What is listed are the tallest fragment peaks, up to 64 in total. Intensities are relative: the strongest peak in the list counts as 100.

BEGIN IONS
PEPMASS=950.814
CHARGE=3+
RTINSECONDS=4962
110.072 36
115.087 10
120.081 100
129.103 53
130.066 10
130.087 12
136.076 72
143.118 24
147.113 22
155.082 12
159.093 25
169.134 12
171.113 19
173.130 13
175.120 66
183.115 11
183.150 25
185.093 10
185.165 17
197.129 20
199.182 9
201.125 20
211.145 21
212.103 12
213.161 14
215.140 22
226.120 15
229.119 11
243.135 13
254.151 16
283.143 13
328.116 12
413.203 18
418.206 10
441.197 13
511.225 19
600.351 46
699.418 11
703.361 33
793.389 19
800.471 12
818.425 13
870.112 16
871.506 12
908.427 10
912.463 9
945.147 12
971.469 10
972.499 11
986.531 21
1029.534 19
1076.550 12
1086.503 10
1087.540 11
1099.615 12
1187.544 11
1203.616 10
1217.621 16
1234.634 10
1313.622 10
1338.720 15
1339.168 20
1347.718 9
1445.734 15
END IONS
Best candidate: LEGERDITLGFVDLLRDDFVEQDR
Assignment confidence: high
PTMs: none | Chemical formula: C124H196N34O43 | Theoretical neutral mass: 2849.4196 Da | Bond coverage: 6 of 23 | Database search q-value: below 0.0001
Labelled peaks: imm(F) = 120.08 | y1 = 175.12 | a2 = 215.14 | b2 = 243.14 | y3 = 418.21 | y11^2+ = 703.36 | y6 = 793.39 | y22^3+ = 870.11 | y15^2+ = 912.46 | prec-NH3^3+ = 945.15 | b18^2+ = 1029.53 | b13 = 1445.73

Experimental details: enzyme=trypsin. Fragmentation = HCD.